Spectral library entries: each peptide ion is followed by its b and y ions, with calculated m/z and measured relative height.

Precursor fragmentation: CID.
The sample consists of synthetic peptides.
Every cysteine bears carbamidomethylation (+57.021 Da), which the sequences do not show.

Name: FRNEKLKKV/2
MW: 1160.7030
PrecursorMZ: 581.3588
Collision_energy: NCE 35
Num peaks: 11
246.181 15 y2
304.177 1 b2
374.276 3 y3
458.772 32 b7++
487.360 4 y4
522.819 100 b8++
547.262 2 b4
615.455 2 y5
675.357 8 b5
788.441 12 b6
916.536 35 b7

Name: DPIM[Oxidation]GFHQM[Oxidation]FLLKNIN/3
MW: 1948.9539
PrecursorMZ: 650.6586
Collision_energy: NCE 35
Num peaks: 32
213.087 3 b2
244.645 11 y4++
246.145 5 y2
326.171 14 b3
360.188 6 y3
407.681 5 b7++
431.263 2 y7++
471.711 12 b8++
473.206 12 b4
488.283 9 y4
530.228 6 b5
545.228 14 b9++
568.810 14 y9++
601.367 29 y5
618.762 17 b10++
637.340 30 y10++
675.305 20 b11++
677.296 9 b6
710.874 8 y11++
714.451 12 y6
731.846 20 b12++
739.385 47 y12++
795.894 32 b13++
812.902 91 y13++
814.355 26 b7
852.915 100 b14++
861.519 36 y7
869.444 38 y14++
909.458 55 b15++
917.971 3 y15++
942.414 5 b8
1008.555 3 y8

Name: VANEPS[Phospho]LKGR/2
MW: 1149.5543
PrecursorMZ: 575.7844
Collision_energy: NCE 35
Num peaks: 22
171.113 3 b2
175.119 3 y1
232.140 20 y2
285.156 18 b3
320.663 11 y5++
360.235 15 y3
369.189 22 y6++
414.198 68 b4
433.710 24 y7++
460.218 4 b8++
473.319 29 y4
488.729 6 b9++
490.732 52 y8++
511.251 12 b5
640.318 62 y5
678.249 6 b6
737.371 100 y6
791.333 3 b7
866.413 6 y7
919.428 7 b8
976.450 4 b9
980.456 8 y8

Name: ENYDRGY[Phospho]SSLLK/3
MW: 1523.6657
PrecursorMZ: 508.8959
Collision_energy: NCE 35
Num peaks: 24
147.113 4 y1
187.144 1 y3++
244.093 8 b2
260.197 8 y2
274.176 6 y5++
339.646 1 b5++
368.156 1 b6++
373.281 9 y3
395.691 7 y6++
407.156 3 b3
424.202 42 y7++
460.313 19 y4
489.671 31 b7++
502.252 100 y8++
547.345 71 y5
559.766 89 y9++
576.703 2 b9++
633.245 2 b10++
641.297 59 y10++
689.787 2 b11++
698.319 3 y11++
735.306 2 b6
790.375 17 y6
847.396 11 y7

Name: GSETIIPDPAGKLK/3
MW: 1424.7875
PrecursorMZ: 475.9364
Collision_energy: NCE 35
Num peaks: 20
145.061 6 b2
274.103 4 b3
307.205 100 y6++
364.719 3 y7++
375.151 13 b4
413.245 65 y8++
445.313 9 y4
469.787 25 y9++
488.235 14 b5
516.350 6 y5
526.329 47 y10++
576.853 86 y11++
583.806 23 b12++
601.319 6 b6
613.403 21 y6
640.348 2 b13++
641.374 82 y12++
728.430 3 y7
813.399 1 b8
825.483 6 y8

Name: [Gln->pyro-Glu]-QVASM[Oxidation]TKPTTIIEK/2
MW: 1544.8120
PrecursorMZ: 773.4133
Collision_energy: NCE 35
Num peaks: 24
276.155 8 y2
282.145 5 b3
369.177 4 b4
389.239 16 y3
502.324 5 y4
516.212 4 b5
579.297 2 b11++
589.328 8 y10++
603.371 6 y5
617.260 8 b6
632.844 15 y11++
668.363 12 y12++
704.419 2 y6
745.355 3 b7
801.472 100 y7
929.567 23 y8
943.455 2 b9
1030.614 23 y9
1044.503 7 b10
1157.587 12 b11
1177.650 2 y10
1270.671 10 b12
1335.719 5 y12
1399.714 11 b13

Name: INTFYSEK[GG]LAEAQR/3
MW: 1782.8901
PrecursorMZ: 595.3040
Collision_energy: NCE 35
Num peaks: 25
228.134 9 b2
287.651 1 y5++
303.178 3 y2
329.182 4 b3
344.193 1 y6++
374.215 12 y3
465.262 8 y7++
476.250 2 b4
503.257 28 y4
529.783 2 y8++
549.267 2 b8++
573.299 8 y9++
574.294 37 y5
605.809 2 b9++
639.314 4 b5
641.327 2 b10++
654.831 26 y10++
687.378 12 y6
705.849 2 b11++
728.365 26 y11++
741.367 2 b12++
778.889 100 y12++
835.910 15 y13++
855.388 2 b7
1097.526 1 b8

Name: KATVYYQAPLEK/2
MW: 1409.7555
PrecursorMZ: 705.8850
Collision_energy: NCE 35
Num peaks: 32
200.139 3 b2
276.155 9 y2
301.187 9 b3
343.198 7 y6++
363.695 5 b6++
389.239 13 y3
400.255 22 b4
424.729 3 y7++
427.724 7 b7++
463.243 10 b8++
486.292 75 y4
506.261 8 y8++
511.769 5 b9++
555.795 9 y9++
557.329 44 y5
563.319 29 b5
568.311 14 b10++
606.319 39 y10++
632.832 16 b11++
641.838 29 y11++
685.388 41 y6
726.382 28 b6
848.451 75 y7
854.441 27 b7
925.478 55 b8
1011.515 100 y8
1022.531 9 b9
1110.583 23 y9
1135.615 21 b10
1211.631 60 y10
1264.657 44 b11
1282.668 52 y11

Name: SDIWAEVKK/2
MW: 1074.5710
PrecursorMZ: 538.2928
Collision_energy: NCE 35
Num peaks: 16
203.066 5 b2
275.208 5 y2
316.150 11 b3
374.276 11 y3
380.721 4 y6++
437.263 100 y7++
494.777 10 y8++
502.230 12 b4
503.319 18 y4
573.267 6 b5
574.356 67 y5
702.309 9 b6
760.435 98 y6
801.378 10 b7
873.519 16 y7
929.473 1 b8

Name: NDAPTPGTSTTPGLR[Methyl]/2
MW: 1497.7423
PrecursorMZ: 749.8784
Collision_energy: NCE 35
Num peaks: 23
230.077 5 b2
301.114 21 b3
398.167 2 b4
452.248 2 y9++
456.293 17 y4
499.215 17 b5
500.775 30 y10++
557.341 6 y5
599.825 100 y12++
635.344 38 y13++
653.289 1 b7
658.388 5 y6
692.857 2 y14++
745.420 3 y7
841.369 2 b9
846.468 3 y8
903.489 3 y9
942.416 2 b10
1000.542 91 y10
1043.464 8 b11
1101.590 5 y11
1198.643 43 y12
1310.622 2 b14

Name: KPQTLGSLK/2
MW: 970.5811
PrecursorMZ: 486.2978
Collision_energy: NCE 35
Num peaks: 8
147.113 6 y1
226.155 5 b2
260.197 6 y2
356.703 3 b7++
373.724 8 y7++
712.399 11 b7
825.483 28 b8
843.493 100 y8

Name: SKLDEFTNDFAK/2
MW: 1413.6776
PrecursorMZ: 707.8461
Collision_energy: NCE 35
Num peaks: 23
216.134 10 b2
218.150 2 y2
329.218 10 b3
365.218 23 y3
444.245 21 b4
480.245 7 y4
525.741 1 b9++
573.288 14 b5
594.288 13 y5
599.275 2 b10++
634.793 2 b11++
664.330 14 y11++
695.336 29 y6
720.356 7 b6
821.404 6 b7
842.404 49 y7
935.447 4 b8
971.447 49 y8
1050.474 36 b9
1086.474 73 y9
1197.542 9 b10
1199.558 100 y10
1268.579 17 b11